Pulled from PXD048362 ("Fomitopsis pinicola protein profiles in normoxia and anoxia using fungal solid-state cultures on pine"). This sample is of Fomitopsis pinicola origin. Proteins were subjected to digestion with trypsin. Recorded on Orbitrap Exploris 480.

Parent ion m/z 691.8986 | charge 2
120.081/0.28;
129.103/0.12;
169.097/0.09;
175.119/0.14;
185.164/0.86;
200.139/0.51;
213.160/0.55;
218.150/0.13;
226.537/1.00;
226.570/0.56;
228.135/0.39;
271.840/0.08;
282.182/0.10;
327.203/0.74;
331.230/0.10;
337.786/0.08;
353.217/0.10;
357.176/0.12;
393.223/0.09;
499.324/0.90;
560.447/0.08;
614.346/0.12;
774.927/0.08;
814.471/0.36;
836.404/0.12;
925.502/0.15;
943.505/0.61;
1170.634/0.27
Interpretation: VINIESLDPALAK [99%]
Molecular formula: C62H107N15O20; Precursor error: +0.7 ppm; Explained intensity: 71%; Cleavages seen: 8 of 12; Order not shown by the fragments: V1-I2, S6-L7, P9-A10, A12-K13
Peak identities: 499.324 y5, 185.164 a2, 327.203 b3, 943.505 y9, 213.160 b2, 200.139 y2-H2O, 228.135 int. IN, 814.471 y8, 1170.634 y11, 925.502 y9-H2O, 218.150 y2, 614.346 y6, 129.103 y1-H2O, 357.176 int. NIE, 331.230 y3, 282.182 int. PAL, 353.217 int. PALA, 169.097 int. PA